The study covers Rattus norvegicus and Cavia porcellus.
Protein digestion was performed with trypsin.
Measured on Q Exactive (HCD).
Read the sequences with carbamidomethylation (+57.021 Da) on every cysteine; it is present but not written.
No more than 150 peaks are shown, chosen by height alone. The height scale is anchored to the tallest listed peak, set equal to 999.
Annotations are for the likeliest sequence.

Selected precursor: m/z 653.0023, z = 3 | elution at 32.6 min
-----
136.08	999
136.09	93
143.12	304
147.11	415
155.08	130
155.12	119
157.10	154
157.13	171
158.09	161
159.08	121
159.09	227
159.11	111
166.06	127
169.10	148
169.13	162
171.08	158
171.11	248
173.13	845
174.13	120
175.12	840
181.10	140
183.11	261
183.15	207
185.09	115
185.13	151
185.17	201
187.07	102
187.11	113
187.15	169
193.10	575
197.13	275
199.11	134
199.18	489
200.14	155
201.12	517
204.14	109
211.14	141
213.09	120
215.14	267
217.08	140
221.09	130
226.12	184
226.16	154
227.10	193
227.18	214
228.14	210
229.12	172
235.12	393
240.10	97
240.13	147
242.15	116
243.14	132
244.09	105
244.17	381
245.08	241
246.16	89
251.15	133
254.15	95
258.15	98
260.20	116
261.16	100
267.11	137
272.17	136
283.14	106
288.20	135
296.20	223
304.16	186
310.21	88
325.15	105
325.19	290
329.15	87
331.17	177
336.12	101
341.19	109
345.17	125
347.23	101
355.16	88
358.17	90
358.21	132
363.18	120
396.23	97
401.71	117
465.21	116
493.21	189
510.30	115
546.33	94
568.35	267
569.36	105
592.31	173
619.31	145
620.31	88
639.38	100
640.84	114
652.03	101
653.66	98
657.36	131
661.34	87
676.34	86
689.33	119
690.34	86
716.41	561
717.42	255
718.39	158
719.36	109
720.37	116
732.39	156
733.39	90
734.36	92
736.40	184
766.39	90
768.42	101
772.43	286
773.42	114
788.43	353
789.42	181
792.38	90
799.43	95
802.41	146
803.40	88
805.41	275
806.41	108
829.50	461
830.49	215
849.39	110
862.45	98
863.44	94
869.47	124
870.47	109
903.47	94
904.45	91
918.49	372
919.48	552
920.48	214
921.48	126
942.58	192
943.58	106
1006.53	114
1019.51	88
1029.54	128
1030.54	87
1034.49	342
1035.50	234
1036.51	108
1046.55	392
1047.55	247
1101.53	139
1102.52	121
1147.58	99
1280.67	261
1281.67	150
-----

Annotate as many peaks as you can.
- 136.08: immonium Y
- 175.12: y1
- 193.10: a2
- 1046.55: y9
- 918.49: y8
- 805.41: y7
- 1280.67: y11
- 1047.55: y9+i
- 304.16: y2
- 592.31: y10²⁺
- 158.09: y1-NH3
- 718.39: y6
- 1281.67: y11+i
- 619.31: y5
- 221.09: b2
- 1029.54: y9-NH3
- 363.18: int PHQ
- 640.84: y11²⁺
- 806.41: y7+i
- 336.12: b3
- 620.31: y5+i
- 310.21: int LVP
- 1030.54: y9-NH3+i

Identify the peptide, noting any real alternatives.
GYDELVPHQISVVSEER
Probability correct: 99%

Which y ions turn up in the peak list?
y1, y2, y5, y6, y7, y8, y9, y10 and y11.